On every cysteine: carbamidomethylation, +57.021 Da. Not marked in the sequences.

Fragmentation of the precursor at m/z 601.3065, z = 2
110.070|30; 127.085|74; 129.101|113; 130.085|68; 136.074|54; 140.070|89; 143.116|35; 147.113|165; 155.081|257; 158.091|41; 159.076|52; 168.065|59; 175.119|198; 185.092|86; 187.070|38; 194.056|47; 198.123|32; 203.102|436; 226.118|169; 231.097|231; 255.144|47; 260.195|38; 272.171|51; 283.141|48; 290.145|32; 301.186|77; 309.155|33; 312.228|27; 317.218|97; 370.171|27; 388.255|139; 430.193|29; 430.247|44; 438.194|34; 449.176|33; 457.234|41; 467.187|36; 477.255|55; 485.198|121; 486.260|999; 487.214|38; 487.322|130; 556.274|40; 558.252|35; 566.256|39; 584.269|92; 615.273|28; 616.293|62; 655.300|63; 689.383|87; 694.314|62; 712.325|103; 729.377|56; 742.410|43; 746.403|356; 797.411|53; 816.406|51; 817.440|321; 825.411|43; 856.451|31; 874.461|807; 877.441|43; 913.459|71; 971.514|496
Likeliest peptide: TEPGAGSDVAGIK
Conf.: very high, 99%
Mods: none | Chemical formula: C50H84N14O20 | Calculated monoisotopic mass: 1200.5986 Da | Error: -0.2 ppm | Explained intensity: 72% | Bond coverage: 10 of 12 | Protein: Medium-chain specific acyl-CoA dehydrogenase, mitochondrial (ACADM, P11310) | Residues: 161-173 | Stretches of unproven order: T1-E2, S7-D8
Explained peaks: [(127.085, "int(PG-CO)"), (129.101, "y1-H2O+"), (130.085, "y1-NH3+"), (147.113, "y1+"), (155.081, "int(PG)"), (203.102, "a2+"), (226.118, "int(PGA)"), (231.097, "b2+"), (260.195, "y2+"), (283.141, "int(PGAG)"), (317.218, "y3+"), (370.171, "int(PGAGS)"), (388.255, "y4+"), (438.194, "b5-H2O+"), (477.255, "y11-H2O++"), (485.198, "int(PGAGSD)"), (486.260, "y11++"), (487.322, "y5+"), (689.383, "y7+"), (729.377, "y8-NH3+"), (746.403, "y8+"), (817.440, "y9+"), (856.451, "y10-H2O+"), (874.461, "y10+"), (971.514, "y11+")]

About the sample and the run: Organism(s): Homo sapiens. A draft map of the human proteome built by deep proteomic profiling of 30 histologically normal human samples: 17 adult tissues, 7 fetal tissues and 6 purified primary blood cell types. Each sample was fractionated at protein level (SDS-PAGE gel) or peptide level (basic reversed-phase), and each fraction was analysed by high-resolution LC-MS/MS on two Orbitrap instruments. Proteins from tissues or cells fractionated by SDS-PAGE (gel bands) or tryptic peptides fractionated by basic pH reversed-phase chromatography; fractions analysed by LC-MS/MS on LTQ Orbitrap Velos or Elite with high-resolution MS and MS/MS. Recorded for this sample: clinical group: histologically normal; time: adult; material: B cells; extract: basic reversed-phase peptide fractionation; method: basic reversed-phase fractionation, LTQ Orbitrap Elite; fraction: 14. Fragmentation by HCD.